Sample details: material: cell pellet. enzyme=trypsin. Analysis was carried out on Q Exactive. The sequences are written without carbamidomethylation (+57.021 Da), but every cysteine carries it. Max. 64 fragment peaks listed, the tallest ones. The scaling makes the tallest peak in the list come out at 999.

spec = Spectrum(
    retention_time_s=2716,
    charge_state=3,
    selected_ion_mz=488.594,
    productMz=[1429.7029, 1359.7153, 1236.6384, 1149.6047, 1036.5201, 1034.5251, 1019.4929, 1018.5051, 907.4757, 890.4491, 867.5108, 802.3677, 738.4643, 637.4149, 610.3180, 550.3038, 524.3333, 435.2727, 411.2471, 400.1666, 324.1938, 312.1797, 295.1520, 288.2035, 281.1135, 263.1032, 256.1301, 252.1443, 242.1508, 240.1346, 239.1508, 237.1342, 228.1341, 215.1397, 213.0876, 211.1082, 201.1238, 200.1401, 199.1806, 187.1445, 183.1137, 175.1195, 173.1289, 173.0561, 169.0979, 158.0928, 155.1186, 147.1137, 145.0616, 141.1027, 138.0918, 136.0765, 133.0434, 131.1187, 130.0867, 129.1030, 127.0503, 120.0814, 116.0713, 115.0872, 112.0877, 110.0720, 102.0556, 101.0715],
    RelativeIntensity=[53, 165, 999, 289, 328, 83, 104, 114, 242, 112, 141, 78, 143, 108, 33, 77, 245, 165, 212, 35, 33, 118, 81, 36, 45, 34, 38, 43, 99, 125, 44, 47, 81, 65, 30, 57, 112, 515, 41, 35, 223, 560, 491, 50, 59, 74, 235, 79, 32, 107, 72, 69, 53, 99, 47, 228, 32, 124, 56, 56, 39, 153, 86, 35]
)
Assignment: NLSIENSRDFLR [99%]
Modifications: none
Theoretical neutral mass: 1462.7528 Da
Explained intensity: 57%
Bonds covered: 8 of 11
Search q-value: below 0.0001
Source protein: S46 family peptidase (FUT82_12200, A0A0B7GRI3)
Residues: 272-283
Order not shown by the fragments: N1-L2, N6-R8
Explained peaks: 175.12: y1; 288.20: y2; 435.27: y3; 550.30: y4; 907.48: y7; 1036.52: y8; 1149.60: y9; 1236.64: y10; 228.13: b2; 158.09: y1-NH3; 890.45: y7-NH3; 1018.51: y8-H2O; 1019.49: y8-NH3; 211.11: b2-NH3; 200.14: a2; 173.13: internal LS-CO; 183.11: internal LS-H2O; 201.12: internal LS; 263.10: internal DF; 102.06: imm E; 112.09: imm R-NH3; 120.08: imm F
Further peaks fit a co-eluting peptide: LQKPAACNSIETLLVHR (4+), giving 242.15: b2; 312.18: y2; 411.25: y3; 524.33: y4; 637.41: y5; 738.46: y6; 867.51: y7